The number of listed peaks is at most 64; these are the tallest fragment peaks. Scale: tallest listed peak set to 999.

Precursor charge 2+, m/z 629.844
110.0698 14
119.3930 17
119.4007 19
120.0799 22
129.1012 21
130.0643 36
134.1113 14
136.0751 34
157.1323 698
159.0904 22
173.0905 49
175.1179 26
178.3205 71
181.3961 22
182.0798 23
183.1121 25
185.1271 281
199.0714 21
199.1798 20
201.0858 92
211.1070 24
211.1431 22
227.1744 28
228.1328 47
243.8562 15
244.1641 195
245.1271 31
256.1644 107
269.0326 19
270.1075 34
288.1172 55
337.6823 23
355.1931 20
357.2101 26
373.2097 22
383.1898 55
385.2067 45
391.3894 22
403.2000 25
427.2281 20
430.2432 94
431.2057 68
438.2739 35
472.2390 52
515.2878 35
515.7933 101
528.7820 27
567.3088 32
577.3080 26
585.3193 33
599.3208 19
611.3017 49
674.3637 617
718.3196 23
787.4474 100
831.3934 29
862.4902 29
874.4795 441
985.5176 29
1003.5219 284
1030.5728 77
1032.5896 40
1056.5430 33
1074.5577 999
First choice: AIAESLPFWPK [99%]
Modifications: none; Molecular formula: C62H91N13O15; Share of listed intensity explained: 81%; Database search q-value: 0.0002; Measured neutral mass: 1257.673 Da; Residues whose order the peaks leave open: A1-I2, P10-K11
Peak labels: 120.0799: imm(F), 129.1012: y1-H2O, 157.1323: a2, 159.0904: imm(W), 173.0905: int(AE-CO), 185.1271: b2, 201.0858: int(AE), 211.1431: int(LP), 244.1641: y2, 245.1271: int(PF), 256.1644: b3, 270.1075: int(AES-H2O), 288.1172: int(AES), 337.6823: y5(2+), 357.2101: a4, 385.2067: b4, 430.2432: y3, 431.2057: int(PFW), 472.2390: b5, 528.7820: y9-H2O(2+), 567.3088: b6-H2O, 577.3080: y4, 585.3193: b6, 674.3637: y5, 787.4474: y6, 874.4795: y7, 985.5176: y8-H2O, 1003.5219: y8, 1056.5430: y9-H2O, 1074.5577: y9

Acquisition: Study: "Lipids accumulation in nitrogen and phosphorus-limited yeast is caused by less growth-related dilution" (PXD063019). The study's record names Yarrowia lipolytica and Rhodotorula toruloides. Cleaved with trypsin. Fragmentation = HCD.